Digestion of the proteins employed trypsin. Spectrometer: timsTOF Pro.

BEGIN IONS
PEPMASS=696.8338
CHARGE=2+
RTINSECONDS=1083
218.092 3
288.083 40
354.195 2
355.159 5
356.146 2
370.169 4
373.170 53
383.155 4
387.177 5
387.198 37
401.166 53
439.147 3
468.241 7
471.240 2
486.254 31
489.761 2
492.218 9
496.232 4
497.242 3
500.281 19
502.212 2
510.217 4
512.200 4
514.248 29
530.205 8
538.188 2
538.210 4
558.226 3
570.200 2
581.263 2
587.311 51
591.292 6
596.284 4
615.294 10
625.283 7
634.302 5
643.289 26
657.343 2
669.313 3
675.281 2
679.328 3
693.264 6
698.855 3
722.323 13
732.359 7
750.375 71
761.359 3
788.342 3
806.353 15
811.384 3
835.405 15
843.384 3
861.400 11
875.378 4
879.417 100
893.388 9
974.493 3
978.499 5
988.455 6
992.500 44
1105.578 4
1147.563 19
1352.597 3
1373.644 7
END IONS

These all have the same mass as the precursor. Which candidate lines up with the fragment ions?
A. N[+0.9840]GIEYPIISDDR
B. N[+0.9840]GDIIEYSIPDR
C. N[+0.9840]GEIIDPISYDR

Option B, N[+0.9840]GDIIEYSIPDR. In terms of matched b and y ions, the counts are 1 for A, 13 for B and 3 for C.

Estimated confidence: almost certain
What each peak is: {"y(3)": 387.198, "y(4)": 500.281, "y(5)": 587.311, "y(6)": 750.375, "y(7)": 879.417, "y(8)": 992.500, "y(9)": 1105.578, "b(3)": 288.083, "b(4)": 401.166, "b(5)": 514.248, "b(6)": 643.289, "b(7)": 806.353, "b(8)": 893.388, "y(3)-NH3": 370.169, "y(6)-H2O": 732.359, "y(7)-H2O": 861.400, "y(8)-H2O": 974.493, "b(4)-H2O": 383.155, "b(5)-H2O": 496.232, "b(6)-H2O": 625.283, "b(7)-H2O": 788.342, "b(8)-H2O": 875.378, "b(9)-H2O": 988.455, "a(4)": 373.170, "a(5)": 486.254, "a(6)": 615.294, "int. DIIE": 471.240}